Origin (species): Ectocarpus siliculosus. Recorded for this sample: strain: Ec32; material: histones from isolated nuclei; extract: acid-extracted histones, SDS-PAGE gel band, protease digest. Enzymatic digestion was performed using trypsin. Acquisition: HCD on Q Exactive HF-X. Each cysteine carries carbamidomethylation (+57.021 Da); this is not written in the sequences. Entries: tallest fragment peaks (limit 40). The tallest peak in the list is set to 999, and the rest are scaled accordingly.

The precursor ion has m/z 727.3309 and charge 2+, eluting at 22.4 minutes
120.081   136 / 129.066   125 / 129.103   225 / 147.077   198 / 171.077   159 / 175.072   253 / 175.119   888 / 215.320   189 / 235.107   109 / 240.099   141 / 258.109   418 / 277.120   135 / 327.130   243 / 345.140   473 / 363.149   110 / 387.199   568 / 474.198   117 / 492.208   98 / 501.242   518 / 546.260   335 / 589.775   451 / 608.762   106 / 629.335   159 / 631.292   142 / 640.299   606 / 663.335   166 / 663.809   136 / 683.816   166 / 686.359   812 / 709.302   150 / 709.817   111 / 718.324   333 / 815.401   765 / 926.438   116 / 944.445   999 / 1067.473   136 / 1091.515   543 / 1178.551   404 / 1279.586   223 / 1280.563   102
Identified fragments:
175.119 → y1
387.199 → y3
501.242 → y4
629.335 → y5
686.359 → y6
815.401 → y7
944.445 → y8
1091.515 → y9
546.260 → y9^2
1178.551 → y10
589.775 → y10^2
1279.586 → y11
640.299 → y11^2
683.816 → y12^2
175.072 → b2
363.149 → b4
1067.473 → b10
926.438 → y8-18
631.292 → y11-18^2
258.109 → b3-18
345.140 → b4-18
492.208 → b5-18
147.077 → a2
718.324 → precursor-18^2
235.107 → int(SF)
277.120 → int(FE)
327.130 → int(NPD)
120.081 → imm(F)
Candidate peptides:
  SSTSFEEGKNPDR (99%)
Mods: none | Elemental formula: C59H92N18O25 | Precursor error: -0.6 ppm | Matched intensity: 86% | Backbone bonds with an ion: 11 of 12 | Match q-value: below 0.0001 | Protein's organism: Ectocarpus siliculosus